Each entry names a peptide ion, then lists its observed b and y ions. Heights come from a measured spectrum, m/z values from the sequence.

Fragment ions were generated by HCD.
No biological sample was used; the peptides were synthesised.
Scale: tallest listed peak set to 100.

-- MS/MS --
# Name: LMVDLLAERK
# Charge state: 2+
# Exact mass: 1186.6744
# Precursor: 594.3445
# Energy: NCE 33
m/z          RA           Ion
147.113      11           y1
245.132      95           b2
303.214      14           y2
308.692      1            y5++
344.200      7            b3
365.235      10           y6++
422.748      9            y7++
432.257      11           y3
459.227      21           b4
472.282      48           y8++
503.294      55           y4
537.802      29           y9++
572.311      7            b5
616.378      60           y5
685.395      2            b6
729.462      47           y6
844.489      87           y7
943.557      100          y8
1041.576     3            b9
1074.598     13           y9

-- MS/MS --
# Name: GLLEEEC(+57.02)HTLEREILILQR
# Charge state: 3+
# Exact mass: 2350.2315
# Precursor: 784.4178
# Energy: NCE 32
m/z          RA           Ion
171.113      19           b2
175.119      13           y1
284.197      16           b3
303.178      2            y2
413.239      2            b4
416.262      5            y3
520.832      7            y8++
529.346      4            y4
542.282      1            b5
585.354      7            y9++
641.896      11           y10++
642.430      11           y5
692.420      23           y11++
755.514      6            y6
760.949      25           y12++
798.870      3            b13++
840.964      39           y13++
855.412      2            b14++
884.556      4            y7
905.486      49           y14++
911.954      2            b15++
968.414      1            b8
970.007      84           y15++
1034.528     100          y16++
1040.657     1            y8
1091.070     49           y17++

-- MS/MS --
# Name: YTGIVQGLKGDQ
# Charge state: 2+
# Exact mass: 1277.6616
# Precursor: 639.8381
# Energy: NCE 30
m/z          RA           Ion
147.076      18           y1
262.103      4            y2
265.118      46           b2
319.125      4            y3
322.140      46           b3
373.196      3            y7++
422.730      7            y8++
435.224      31           b4
447.220      43           y4
534.292      8            b5
558.306      4            y11++
560.304      10           y5
617.325      87           y6
662.351      5            b6
745.384      36           y7
844.452      100          y8
957.536      6            y9
1014.558     46           y10
1115.605     10           y11
1132.600     7            b11

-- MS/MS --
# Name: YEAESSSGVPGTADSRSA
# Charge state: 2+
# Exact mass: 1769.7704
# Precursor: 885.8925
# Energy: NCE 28
m/z          RA           Ion
293.113      9            b2
364.150      8            b3
493.193      5            b4
580.225      2            b5
606.284      2            y6
667.257      1            b6
764.353      3            y8
811.310      3            b8
861.406      100          y9
910.379      8            b9
960.474      4            y10
1017.496     9            y11
1104.528     7            y12
1191.560     7            y13
1278.592     10           y14
1407.635     2            y15
1478.672     2            y16

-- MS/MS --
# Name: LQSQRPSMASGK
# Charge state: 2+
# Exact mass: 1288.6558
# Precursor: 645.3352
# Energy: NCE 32
m/z          RA           Ion
147.113      43           y1
204.134      64           y2
242.150      50           b2
291.166      63           y3
362.203      17           y4
464.737      12           b8++
524.764      18           y10++
580.276      39           y6
588.793      51           y11++
613.342      29           b5
677.329      23           y7
928.467      19           b8
961.488      14           y9
999.504      62           b9
1048.520     100          y10
1086.536     39           b10
1143.557     38           b11

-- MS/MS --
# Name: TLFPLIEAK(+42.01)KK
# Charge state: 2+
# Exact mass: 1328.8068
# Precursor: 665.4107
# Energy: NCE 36
m/z          RA           Ion
147.113      13           y1
215.139      89           b2
275.208      8            y2
362.207      5            b3
379.742      3            y6++
436.284      8            y7++
445.313      16           y3
484.811      73           y8++
516.350      24           y4
558.345      23           y9++
645.393      35           y5
758.477      49           y6
871.561      30           y7
968.614      100          y8
1115.682     17           y9

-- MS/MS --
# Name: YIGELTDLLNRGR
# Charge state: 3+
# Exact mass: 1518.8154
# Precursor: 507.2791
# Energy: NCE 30
m/z          RA           Ion
277.155      3            b2
364.730      9            y6++
472.767      2            y8++
529.309      8            y9++
593.831      3            y10++
622.341      100          y11++
678.883      11           y12++

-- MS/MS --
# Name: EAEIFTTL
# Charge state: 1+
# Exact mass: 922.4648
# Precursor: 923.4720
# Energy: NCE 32
m/z          RA           Ion
201.087      25           b2
233.150      16           y2
330.130      100          b3
334.197      4            y3
443.214      30           b4
590.282      8            b5
691.330      3            b6
792.377      3            b7

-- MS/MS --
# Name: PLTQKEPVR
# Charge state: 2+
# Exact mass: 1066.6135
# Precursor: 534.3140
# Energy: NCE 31
m/z          RA           Ion
175.119      15           y1
211.144      36           b2
312.192      16           b3
314.692      2            y5++
371.240      36           y3
378.722      3            y6++
429.246      56           y7++
440.250      7            b4
485.788      34           y8++
500.283      31           y4
568.345      6            b5
628.378      47           y5
697.388      7            b6
756.436      36           y6
857.484      100          y7
893.509      4            b8
970.568      17           y8

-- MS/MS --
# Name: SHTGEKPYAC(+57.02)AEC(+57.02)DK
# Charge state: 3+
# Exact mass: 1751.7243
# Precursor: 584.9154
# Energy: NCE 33
m/z          RA           Ion
147.113      9            y1
225.098      100          b2
262.140      7            y2
326.146      12           b3
369.182      3            b7++
383.167      1            b4
391.644      2            y6++
422.170      14           y3
450.714      3            b8++
486.233      2            b9++
512.210      7            b5
551.213      8            y4
557.221      15           y9++
566.248      2            b10++
601.767      2            b11++
621.268      10           y10++
622.250      14           y5
640.305      4            b6
666.288      2            b12++
714.300      12           y12++
764.824      33           y13++
782.281      18           y6
853.318      23           y7
1016.381     11           y8
1113.434     38           y9